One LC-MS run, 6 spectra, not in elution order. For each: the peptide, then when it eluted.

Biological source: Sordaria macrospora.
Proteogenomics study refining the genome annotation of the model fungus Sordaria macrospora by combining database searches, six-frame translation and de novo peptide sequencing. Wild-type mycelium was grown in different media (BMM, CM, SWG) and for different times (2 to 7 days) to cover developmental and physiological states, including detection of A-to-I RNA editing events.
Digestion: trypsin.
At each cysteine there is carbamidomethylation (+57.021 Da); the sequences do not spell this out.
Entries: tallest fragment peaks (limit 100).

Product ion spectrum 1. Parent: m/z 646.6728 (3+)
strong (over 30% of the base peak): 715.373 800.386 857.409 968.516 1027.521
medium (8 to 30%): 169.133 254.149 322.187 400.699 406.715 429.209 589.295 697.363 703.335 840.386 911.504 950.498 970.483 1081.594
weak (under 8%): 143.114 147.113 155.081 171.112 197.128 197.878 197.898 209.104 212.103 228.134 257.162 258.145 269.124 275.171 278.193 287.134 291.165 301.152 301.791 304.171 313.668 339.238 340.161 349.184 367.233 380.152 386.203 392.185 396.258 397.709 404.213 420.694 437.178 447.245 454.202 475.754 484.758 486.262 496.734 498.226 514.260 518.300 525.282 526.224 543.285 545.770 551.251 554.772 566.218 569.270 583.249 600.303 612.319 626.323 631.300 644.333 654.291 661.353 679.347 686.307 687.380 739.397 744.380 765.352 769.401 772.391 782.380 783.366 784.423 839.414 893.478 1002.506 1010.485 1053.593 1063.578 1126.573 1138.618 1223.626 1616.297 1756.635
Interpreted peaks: y1 = 147.11, y2 = 275.17, y3 = 404.21, y5 = 589.30, y6 = 703.34, y7 = 800.39, y7++ = 400.70, y8 = 857.41, y8++ = 429.21, y9 = 970.48, y10 = 1027.52, y10++ = 514.26, y11 = 1126.57, y12 = 1223.63, y12++ = 612.32, b3 = 257.16, b6 = 486.26, b7 = 543.29, b8 = 644.33, b9 = 715.37, b10++ = 406.72, b11 = 911.50, b12 = 968.52, b12++ = 484.76, b13 = 1081.59, b14 = 1138.62, y2-NH3 = 258.15, y3-H2O = 386.20, y6-NH3 = 686.31, y7-H2O = 782.38, y7-NH3 = 783.37, y7-NH3++ = 392.19, y8-H2O = 839.41, y8-NH3 = 840.39, y8-NH3++ = 420.69, y10-NH3 = 1010.49, b7-H2O = 525.28, b8-H2O = 626.32, b8-H2O++ = 313.67, b9-H2O = 697.36, b9-H2O++ = 349.18, b10-H2O++ = 397.71, b11-H2O = 893.48, b11-H2O++ = 447.25, b12-H2O = 950.50, b12-H2O++ = 475.75, b13-H2O = 1063.58, a9 = 687.38, internal GP = 155.08, internal PV-CO = 169.13, internal GI = 171.11, internal PV = 197.13, internal PN = 212.10, internal GIG = 228.13, internal PVG = 254.15, internal GPN = 269.12, internal AGTG = 287.13, internal AGTA = 301.15, internal PVGI = 367.23, internal PNGQE = 526.22
Best candidate: KAGTGAGTAPVGIGPNGQEQK
Confidence in the match: 0.99
Retention time: 17.1 min

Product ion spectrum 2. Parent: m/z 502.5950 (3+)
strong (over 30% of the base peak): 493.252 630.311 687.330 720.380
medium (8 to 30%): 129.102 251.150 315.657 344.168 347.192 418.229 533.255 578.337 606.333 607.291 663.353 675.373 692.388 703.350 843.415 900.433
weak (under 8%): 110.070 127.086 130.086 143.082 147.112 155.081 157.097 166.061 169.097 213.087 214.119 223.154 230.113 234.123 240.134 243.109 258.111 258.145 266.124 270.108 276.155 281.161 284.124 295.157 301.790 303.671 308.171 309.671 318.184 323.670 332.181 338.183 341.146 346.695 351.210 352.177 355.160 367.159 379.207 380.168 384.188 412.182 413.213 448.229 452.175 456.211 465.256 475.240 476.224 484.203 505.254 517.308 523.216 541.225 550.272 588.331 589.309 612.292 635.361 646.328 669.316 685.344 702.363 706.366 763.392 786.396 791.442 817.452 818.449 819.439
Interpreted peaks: y1 = 147.11, y2 = 276.16, y3 = 347.19, y4 = 418.23, y5 = 533.26, y6 = 630.31, y6++ = 315.66, y7 = 687.33, y7++ = 344.17, y8 = 786.40, y9 = 843.42, y10 = 900.43, b2 = 251.15, b3 = 308.17, b4 = 379.21, b5 = 493.25, b6 = 606.33, b6++ = 303.67, b7 = 663.35, b7++ = 332.18, b8 = 720.38, b9 = 819.44, y1-H2O = 129.10, y1-NH3 = 130.09, y2-H2O = 258.15, y6-H2O = 612.29, y7-H2O = 669.32, b5-H2O = 475.24, b5-NH3 = 476.22, b6-NH3 = 589.31, b6-NH3++ = 295.16, b7-NH3 = 646.33, b7-NH3++ = 323.67, b8-H2O = 702.36, b8-NH3 = 703.35, b8-NH3++ = 352.18, a2 = 223.15, a4 = 351.21, a5 = 465.26, a6 = 578.34, a7 = 635.36, internal GP-CO = 127.09, internal AA = 143.08, internal GP = 155.08, internal GV = 157.10, internal PD = 213.09, internal GGV = 214.12, internal GAN = 243.11, internal HGA = 266.12, internal GPD = 270.11, internal PDA = 284.12, internal GPDA = 341.15, internal PDAA = 355.16, internal HGAN = 380.17, internal PDAAE = 484.20, Imm-H = 110.07
Best candidate: IHGANIGGVGPDAAEK
Confidence in the match: 0.99
Retention time: 21.5 min

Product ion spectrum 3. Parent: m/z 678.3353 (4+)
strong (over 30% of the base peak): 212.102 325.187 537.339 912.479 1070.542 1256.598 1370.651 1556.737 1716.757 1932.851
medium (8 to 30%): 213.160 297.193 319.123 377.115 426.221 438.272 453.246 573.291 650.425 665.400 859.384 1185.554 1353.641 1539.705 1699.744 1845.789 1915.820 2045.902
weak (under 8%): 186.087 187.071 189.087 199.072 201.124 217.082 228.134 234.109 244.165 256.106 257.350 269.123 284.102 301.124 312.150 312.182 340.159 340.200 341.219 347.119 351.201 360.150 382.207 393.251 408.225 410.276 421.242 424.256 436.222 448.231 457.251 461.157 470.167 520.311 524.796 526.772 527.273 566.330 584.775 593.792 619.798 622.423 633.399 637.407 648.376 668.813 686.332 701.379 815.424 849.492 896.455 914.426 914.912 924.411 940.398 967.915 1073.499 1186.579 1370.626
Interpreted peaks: y2 = 312.18, y3 = 426.22, y4 = 573.29, y5 = 701.38, y5++ = 351.20, y6 = 815.42, y6++ = 408.23, y7 = 912.48, y9 = 1070.54, y10 = 1185.55, y11 = 1256.60, y12 = 1370.65, y13 = 1556.74, y14 = 1716.76, y15 = 1845.79, y16 = 1932.85, y17 = 2045.90, b4 = 340.16, b5 = 453.25, b6 = 566.33, b7 = 665.40, y7-NH3++ = 448.23, y9-H2O++ = 526.77, y9-NH3++ = 527.27, y10-NH3++ = 584.78, y11-H2O++ = 619.80, y12-NH3 = 1353.64, y13-NH3 = 1539.71, y14-NH3 = 1699.74, y15-NH3++ = 914.91, y16-NH3 = 1915.82, b5-NH3 = 436.22, b7-NH3 = 648.38, a7 = 637.41, internal NA = 186.09, internal AD = 187.07, internal SE-CO = 189.09, internal SE-H2O = 199.07, internal LS = 201.12, internal PN = 212.10, internal LV = 213.16, internal SE = 217.08, internal NI = 228.13, internal CW-CO = 319.12, internal PNI = 325.19, internal PNK = 340.20, internal NIL = 341.22, internal CW = 347.12, internal SEC = 377.12, internal PNIL = 438.27, internal CWN = 461.16, internal PNILV = 537.34, internal PNILVL = 650.43
Best candidate: GAPNILVLSECWNADGTPNKFNHR
Confidence in the match: 0.99
Retention time: 61.7 min

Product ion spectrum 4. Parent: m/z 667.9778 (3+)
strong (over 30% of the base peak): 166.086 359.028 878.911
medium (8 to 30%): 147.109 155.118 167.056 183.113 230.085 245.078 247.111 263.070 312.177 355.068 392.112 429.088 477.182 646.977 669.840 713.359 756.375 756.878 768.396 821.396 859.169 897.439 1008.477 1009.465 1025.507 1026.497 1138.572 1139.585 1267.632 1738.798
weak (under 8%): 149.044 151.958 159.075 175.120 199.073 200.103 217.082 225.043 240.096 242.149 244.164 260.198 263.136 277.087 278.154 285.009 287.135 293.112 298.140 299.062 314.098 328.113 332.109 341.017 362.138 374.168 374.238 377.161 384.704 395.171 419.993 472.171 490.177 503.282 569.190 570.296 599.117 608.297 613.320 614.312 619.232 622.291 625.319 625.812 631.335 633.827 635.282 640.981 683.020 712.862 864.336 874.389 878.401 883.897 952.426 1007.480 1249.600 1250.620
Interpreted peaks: y2 = 260.20, y3 = 374.24, y4 = 503.28, y5 = 631.34, y6 = 768.40, y6++ = 384.70, y7 = 897.44, y8 = 1025.51, y9 = 1138.57, y10++ = 633.83, y12++ = 712.86, y13++ = 756.38, y15++ = 878.40, b2 = 247.11, b3 = 362.14, b8 = 864.34, y5-H2O = 613.32, y5-NH3 = 614.31, y8-H2O = 1007.48, y8-NH3 = 1008.48, y10-NH3 = 1249.60, y10-NH3++ = 625.32, y15-NH3 = 1738.80, b2-CH4SO = 183.11, b3-CH4SO = 298.14, internal SAQ = 287.14, internal DES-H2O = 314.10, internal DES = 332.11, internal SSAQ = 374.17, internal M(ox)DE = 392.11
Best candidate: VM(ox)DESSAQIQEHQENLK
Confidence in the match: 0.99
Retention time: 17.1 min

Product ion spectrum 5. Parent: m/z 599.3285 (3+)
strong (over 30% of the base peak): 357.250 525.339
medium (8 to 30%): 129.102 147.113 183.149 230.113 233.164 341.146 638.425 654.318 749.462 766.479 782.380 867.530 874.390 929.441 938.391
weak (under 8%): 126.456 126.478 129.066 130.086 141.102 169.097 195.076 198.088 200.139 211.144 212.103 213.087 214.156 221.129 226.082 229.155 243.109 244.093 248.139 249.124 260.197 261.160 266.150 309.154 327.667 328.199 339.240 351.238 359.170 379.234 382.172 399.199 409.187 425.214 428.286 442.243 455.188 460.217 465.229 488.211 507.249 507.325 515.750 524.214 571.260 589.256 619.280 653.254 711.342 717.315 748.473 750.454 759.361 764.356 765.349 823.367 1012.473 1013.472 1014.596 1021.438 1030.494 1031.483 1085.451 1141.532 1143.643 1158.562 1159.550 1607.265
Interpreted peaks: y1 = 147.11, y2 = 260.20, y3 = 357.25, y4 = 428.29, y5 = 525.34, y6 = 638.43, y7 = 766.48, y8 = 867.53, y9 = 1014.60, b2 = 200.14, b3 = 328.20, b4 = 442.24, b6 = 654.32, b6++ = 327.67, b7 = 782.38, b8 = 929.44, b8++ = 465.23, b9 = 1030.49, b9++ = 515.75, b10 = 1158.56, y1-H2O = 129.10, y1-NH3 = 130.09, y3-H2O = 339.24, y7-NH3 = 749.46, b4-NH3 = 425.21, b7-H2O = 764.36, b7-NH3 = 765.35, b9-H2O = 1012.47, b9-NH3 = 1013.47, b10-NH3 = 1141.53, b10-NH3++ = 571.26, internal PA-CO = 141.10, internal PA = 169.10, internal IP-CO = 183.15, internal IP = 211.14, internal NP = 212.10, internal PD = 213.09, internal FT-CO = 221.13, internal TQ = 230.11, internal QN = 243.11, internal DQ = 244.09, internal FT = 249.12, internal PAP = 266.15, internal PDQ = 341.15, internal IPAP = 379.23, internal QNPD = 455.19, internal PDQF = 488.21, internal PDQFTQ = 717.32
Best candidate: AKQNPDQFTQIPAPLK
Confidence in the match: 0.99
Retention time: 43.5 min

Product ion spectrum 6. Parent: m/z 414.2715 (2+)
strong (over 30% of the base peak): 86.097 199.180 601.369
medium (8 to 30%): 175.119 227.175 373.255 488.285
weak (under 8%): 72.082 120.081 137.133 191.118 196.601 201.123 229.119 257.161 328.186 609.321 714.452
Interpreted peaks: y1 = 175.12, y3 = 373.26, y4 = 488.29, y5 = 601.37, y6 = 714.45, b2 = 227.18, y2-NH3 = 257.16, a2 = 199.18, internal LD-CO = 201.12, internal LD = 229.12, internal LDV = 328.19, Imm-V = 72.08, Imm-L/I = 86.10
Best candidate: IILDVVR
Confidence in the match: 0.99
Retention time: 47.0 min